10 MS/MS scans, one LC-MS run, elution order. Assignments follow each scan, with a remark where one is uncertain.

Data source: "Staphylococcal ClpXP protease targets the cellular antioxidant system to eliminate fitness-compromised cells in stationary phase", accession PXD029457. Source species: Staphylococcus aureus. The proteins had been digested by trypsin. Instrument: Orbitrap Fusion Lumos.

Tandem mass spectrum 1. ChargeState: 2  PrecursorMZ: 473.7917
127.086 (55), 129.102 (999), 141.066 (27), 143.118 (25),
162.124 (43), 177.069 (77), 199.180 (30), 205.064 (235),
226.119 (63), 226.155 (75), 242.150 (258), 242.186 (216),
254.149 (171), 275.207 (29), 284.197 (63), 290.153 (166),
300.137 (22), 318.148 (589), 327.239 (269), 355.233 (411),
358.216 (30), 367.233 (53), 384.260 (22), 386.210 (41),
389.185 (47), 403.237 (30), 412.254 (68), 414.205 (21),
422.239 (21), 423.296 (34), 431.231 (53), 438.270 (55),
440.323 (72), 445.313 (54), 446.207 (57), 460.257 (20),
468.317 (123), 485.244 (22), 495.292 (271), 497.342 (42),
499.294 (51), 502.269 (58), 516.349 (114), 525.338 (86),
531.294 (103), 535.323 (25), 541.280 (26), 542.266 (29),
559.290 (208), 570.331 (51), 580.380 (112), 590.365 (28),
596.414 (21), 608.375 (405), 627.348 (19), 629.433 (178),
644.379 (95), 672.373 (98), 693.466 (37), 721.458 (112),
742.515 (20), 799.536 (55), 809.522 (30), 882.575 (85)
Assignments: 275.207 y2+ +KK, 445.313 y4+ +GI, 799.536 y7+ +QLL, 389.185 b3+ +M(+15.99)QL, 502.269 b4+ +L, 559.290 b5+ +G, 672.373 b6+ +I, 129.102 y1-H2O+, 438.270 b4-CH4SO+, 485.244 b4-NH3+, 495.292 b5-CH4SO+, 541.280 b5-H2O+, 542.266 b5-NH3+, 608.375 b6-CH4SO+, 531.294 a5+, 644.379 a6+
Putative peptide: M(+15.99)QLLGIKK, 0.90
Chemical formula: C42H79N11O11S
Theoretical neutral mass: 945.5681 Da
Precursor error: +0.8 ppm
Species: Staphylococcus aureus
Residues whose order the peaks leave open: Q2-L3

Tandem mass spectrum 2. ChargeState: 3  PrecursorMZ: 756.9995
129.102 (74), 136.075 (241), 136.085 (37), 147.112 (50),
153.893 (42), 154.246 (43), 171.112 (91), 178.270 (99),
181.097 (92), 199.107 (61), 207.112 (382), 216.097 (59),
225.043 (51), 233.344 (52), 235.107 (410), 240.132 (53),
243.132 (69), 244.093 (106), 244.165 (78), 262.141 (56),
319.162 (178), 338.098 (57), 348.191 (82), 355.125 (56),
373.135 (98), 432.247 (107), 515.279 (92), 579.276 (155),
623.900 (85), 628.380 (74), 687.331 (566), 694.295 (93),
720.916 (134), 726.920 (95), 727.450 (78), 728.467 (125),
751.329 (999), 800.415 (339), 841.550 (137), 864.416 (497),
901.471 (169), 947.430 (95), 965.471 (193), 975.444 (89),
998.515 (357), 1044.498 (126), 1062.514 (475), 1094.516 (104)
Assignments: 147.112 y1+ +K, 262.141 y2+ +D, 319.162 y3+ +G, 432.247 y4+ +I, 579.276 y5+ +M(+15.99), 694.295 y6+ +D, 751.329 y7+ +G, 864.416 y8+ +I, 965.471 y9+ +T, 1062.514 y10+ +P, 235.107 b2+ +AY, 348.191 b3+ +L, 129.102 y1-H2O+, 515.279 y5-CH4SO+, 687.331 y7-CH4SO+, 800.415 y8-CH4SO+, 998.515 y10-CH4SO+, 1044.498 y10-H2O+, 207.112 a2+, 171.112 internal IG, 181.097 internal PT-H2O, 199.107 internal PT, 216.097 internal EN-CO, 243.132 internal LE, 244.093 internal EN, 355.125 internal ENE-H2O, 373.135 internal ENE, 136.075 Y immonium
Putative peptide: AYLENEEEDNPTIGDM(+15.99)IGDK, 0.99
Chemical formula: C94H145N23O40S
Theoretical neutral mass: 2267.9740 Da
Precursor error: +1.2 ppm
Species: Staphylococcus aureus
Residues whose order the peaks leave open: A1-Y2, E4-N10

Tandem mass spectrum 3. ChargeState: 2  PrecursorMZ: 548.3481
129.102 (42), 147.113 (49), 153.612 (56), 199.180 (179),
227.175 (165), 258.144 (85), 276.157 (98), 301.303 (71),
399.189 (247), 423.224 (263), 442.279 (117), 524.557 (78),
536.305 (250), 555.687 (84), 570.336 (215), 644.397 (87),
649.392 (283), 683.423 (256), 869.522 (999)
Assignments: 147.113 y1+ +K, 869.522 y8+, 227.175 b2+ +IL, 129.102 y1-H2O+, 199.180 a2+
Putative peptide: ILAERVGPIK, 0.60 / other, 0.40

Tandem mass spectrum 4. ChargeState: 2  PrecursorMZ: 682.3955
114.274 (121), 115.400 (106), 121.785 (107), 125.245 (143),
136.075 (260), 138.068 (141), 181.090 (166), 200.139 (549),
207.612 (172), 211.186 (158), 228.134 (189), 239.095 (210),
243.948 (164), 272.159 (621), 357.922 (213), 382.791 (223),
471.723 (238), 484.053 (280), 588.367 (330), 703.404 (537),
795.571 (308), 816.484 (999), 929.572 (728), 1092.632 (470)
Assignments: 588.367 y5+, 703.404 y6+ +D, 816.484 y7+ +I, 929.572 y8+ +I, 1092.632 y9+ +Y, 272.159 b3+ +TGL, 136.075 Y immonium
Putative peptide: TGLYIIDSQLLK, 0.90
Chemical formula: C63H106N14O19
Theoretical neutral mass: 1362.7759 Da
Precursor error: +0.4 ppm
Residues whose order the peaks leave open: T1-L3, S8-K12

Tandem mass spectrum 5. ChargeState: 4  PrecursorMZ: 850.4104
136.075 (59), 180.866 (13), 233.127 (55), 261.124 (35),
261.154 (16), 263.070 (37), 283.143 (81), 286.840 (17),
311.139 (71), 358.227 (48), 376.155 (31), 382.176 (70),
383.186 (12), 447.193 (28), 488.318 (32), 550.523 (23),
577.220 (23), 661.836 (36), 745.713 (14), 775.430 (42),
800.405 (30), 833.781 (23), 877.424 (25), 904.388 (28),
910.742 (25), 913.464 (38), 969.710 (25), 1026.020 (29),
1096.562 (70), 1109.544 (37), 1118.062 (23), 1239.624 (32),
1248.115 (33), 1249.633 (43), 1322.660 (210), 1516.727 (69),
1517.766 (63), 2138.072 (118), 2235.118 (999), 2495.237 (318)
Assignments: 488.318 y4+, 775.430 y7+ +ATD, 1096.562 y10+ +GYT, 1322.660 y12+ +PE, 661.836 y12++, 1516.727 y14+ +GH, 1026.020 y20++, 2138.072 y21+ +S, 2235.118 y22+ +P, 1118.062 y22++, 745.713 y22+++, 2495.237 y24+ +PY, 1248.115 y24++, 311.139 b2+ +FY, 382.176 b3+ +A, 904.388 b7+, 1109.544 y22-NH3++, 283.143 a2+, 233.127 internal PY-CO, 261.124 internal PY, 263.070 internal DM(+15.99), 376.155 internal LDM(+15.99), 447.193 internal ALDM(+15.99), 136.075 Y immonium
Putative peptide: FYALDM(+15.99)FPYPSGAGLHVGHPEGYTATDIISR, 0.90
Chemical formula: C156H224N38O46S
Theoretical neutral mass: 3397.6078 Da
Precursor error: +1.4 ppm
Species: Staphylococcus aureus
Residues whose order the peaks leave open: F1-Y2, L4-F7, P8-Y9, G12-V17, G18-H19, P20-E21, G22-T24, A25-D27, I28-R31

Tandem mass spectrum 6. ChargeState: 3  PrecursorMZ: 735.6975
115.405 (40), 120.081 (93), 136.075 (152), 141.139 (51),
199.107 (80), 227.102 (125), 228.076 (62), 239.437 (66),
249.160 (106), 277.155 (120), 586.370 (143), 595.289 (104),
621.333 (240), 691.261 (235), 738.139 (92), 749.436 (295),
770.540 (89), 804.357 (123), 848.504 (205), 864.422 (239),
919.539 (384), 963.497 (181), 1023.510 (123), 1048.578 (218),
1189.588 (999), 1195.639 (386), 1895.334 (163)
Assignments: 621.333 y5+, 864.422 y7+ +NE, 963.497 y8+ +V, 1189.588 y10+ +PE, 595.289 y10++, 691.261 b6+, 804.357 b7+ +L, 199.107 internal PT, 227.102 internal PE, 120.081 F immonium
Putative peptide: M(+15.99)AEDIDLIVPEVNEPTFTR, 0.90
Chemical formula: C96H153N23O34S
Theoretical neutral mass: 2204.0671 Da
Precursor error: +1.6 ppm
Residues whose order the peaks leave open: M1-D6, I8-V9, P10-E11, N13-E14, P15-R19
Another precursor seems to contribute: YLFEAVYGAGIIR/2 at m/z 736.40, with 277.155 b2+, 586.370 y6+, 749.436 y7+, 848.504 y8+, 919.539 y9+, 1048.578 y10+

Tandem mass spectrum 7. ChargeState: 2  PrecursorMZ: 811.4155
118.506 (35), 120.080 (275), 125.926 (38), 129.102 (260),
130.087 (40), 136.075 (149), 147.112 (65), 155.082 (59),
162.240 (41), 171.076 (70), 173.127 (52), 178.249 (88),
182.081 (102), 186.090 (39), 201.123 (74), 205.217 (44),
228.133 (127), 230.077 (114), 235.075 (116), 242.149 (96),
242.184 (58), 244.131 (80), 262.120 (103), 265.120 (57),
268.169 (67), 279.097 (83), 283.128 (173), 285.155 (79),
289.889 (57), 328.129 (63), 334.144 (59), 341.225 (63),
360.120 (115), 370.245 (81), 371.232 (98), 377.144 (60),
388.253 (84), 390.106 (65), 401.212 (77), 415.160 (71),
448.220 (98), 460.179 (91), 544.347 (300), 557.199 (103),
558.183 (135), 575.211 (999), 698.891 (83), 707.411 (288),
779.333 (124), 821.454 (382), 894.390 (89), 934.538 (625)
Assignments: 147.112 y1+ +K, 388.253 y3+ +QI, 544.347 y5+ +GV, 707.411 y6+ +Y, 821.454 y7+ +N, 934.538 y8+ +L, 460.179 b4+, 575.211 b5+ +D, 129.102 y1-H2O+, 130.087 y1-NH3+, 242.184 y2-H2O+, 370.245 y3-H2O+, 371.232 y3-NH3+, 328.129 b3-H2O+, 557.199 b5-H2O+, 558.183 b5-NH3+, 171.076 a2+, 228.133 internal LN, 230.077 internal ND, 242.149 internal QI, 262.120 internal FN, 285.155 internal GVQ, 377.144 internal FND, 448.220 internal LNYG, 120.080 F immonium, 136.075 Y immonium
Putative peptide: (-17.03)-QSFNDILNYGVQIK, 0.99
Chemical formula: C74H112N18O23
Theoretical neutral mass: 1620.8148 Da
Precursor error: +1.0 ppm
Residues whose order the peaks leave open: Q1-N4, G10-V11, Q12-I13

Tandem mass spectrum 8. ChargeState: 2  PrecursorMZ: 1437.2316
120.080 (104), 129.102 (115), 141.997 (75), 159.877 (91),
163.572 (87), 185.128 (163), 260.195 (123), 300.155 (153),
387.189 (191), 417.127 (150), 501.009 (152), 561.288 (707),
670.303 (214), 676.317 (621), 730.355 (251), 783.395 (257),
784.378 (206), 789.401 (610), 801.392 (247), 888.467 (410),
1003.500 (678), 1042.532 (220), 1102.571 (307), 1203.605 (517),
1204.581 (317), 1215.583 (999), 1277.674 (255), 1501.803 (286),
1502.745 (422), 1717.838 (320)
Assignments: 260.195 y2+ +LK, 561.288 y5+ +GED, 676.317 y6+ +D, 789.401 y7+ +I, 888.467 y8+ +V, 1003.500 y9+ +D, 1102.571 y10+ +V, 1203.605 y11+ +T, 1501.803 y14+ +GQL, 1717.838 y16+ +SE, 185.128 b2+ +LA, 300.155 b3+ +D, 387.189 b4+ +S, 730.355 b7+ +IET, 801.392 b8+ +A, 129.102 y1-H2O+, 783.395 b8-H2O+, 417.127 internal DGED
Putative peptide: LADSIETALELSEGQLTVDVIDGEDLK, 0.99
Chemical formula: C123H205N29O49
Theoretical neutral mass: 2872.4441 Da
Precursor error: +1.6 ppm
Species: Staphylococcus aureus
Residues whose order the peaks leave open: L1-A2, I5-T7, L9-L11, S12-E13, G14-L16, G23-D25, L26-K27

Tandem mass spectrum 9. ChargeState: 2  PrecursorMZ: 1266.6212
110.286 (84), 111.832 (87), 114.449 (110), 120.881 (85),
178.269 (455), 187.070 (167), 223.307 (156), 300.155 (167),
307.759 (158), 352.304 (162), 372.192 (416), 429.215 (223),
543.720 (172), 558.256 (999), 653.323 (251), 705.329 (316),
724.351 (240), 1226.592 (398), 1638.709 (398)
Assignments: 653.323 y5+, 724.351 y6+ +A, 1226.592 y10+, 372.192 b3+ +(-17.03)-QFI, 429.215 b4+ +G, 558.256 b5+ +E, 705.329 b6+ +F, 187.070 internal GE, 300.155 internal IGE
Putative peptide: (-17.03)-QFIGEFISSLNSPEYIANQYTK, 0.90
Chemical formula: C117H170N26O37
Theoretical neutral mass: 2531.2220 Da
Precursor error: +2.3 ppm
Residues whose order the peaks leave open: Q1-I3, I7-S12, P13-I16, N18-K22

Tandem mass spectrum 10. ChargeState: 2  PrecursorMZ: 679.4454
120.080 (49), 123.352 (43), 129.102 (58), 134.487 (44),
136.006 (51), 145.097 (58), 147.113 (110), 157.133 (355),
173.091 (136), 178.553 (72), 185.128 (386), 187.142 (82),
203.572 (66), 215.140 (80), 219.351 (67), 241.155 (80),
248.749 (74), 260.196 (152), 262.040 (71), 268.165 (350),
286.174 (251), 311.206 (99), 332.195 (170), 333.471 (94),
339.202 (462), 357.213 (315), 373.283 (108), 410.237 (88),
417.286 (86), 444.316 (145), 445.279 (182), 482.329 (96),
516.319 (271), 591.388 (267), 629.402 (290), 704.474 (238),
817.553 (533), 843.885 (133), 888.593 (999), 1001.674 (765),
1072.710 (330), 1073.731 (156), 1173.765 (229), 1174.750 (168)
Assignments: 147.113 y1+ +K, 260.196 y2+ +L, 373.283 y3+ +I, 444.316 y4+ +A, 591.388 y5+ +F, 704.474 y6+ +L, 817.553 y7+ +L, 888.593 y8+ +A, 1001.674 y9+ +I, 1072.710 y10+ +A, 1173.765 y11+ +T, 185.128 b2+ +AL, 286.174 b3+ +T, 357.213 b4+ +A, 129.102 y1-H2O+, 268.165 b3-H2O+, 339.202 b4-H2O+, 157.133 a2+, 145.097 internal TA-CO, 173.091 internal TA, 187.142 internal LT-CO, 215.140 internal LT, 332.195 internal LFA, 445.279 internal ALLF, 120.080 F immonium
Putative peptide: ALTAIALLFAILK, 0.99
Chemical formula: C67H116N14O15
Theoretical neutral mass: 1356.8745 Da
Precursor error: +1.3 ppm
Residues whose order the peaks leave open: A1-L2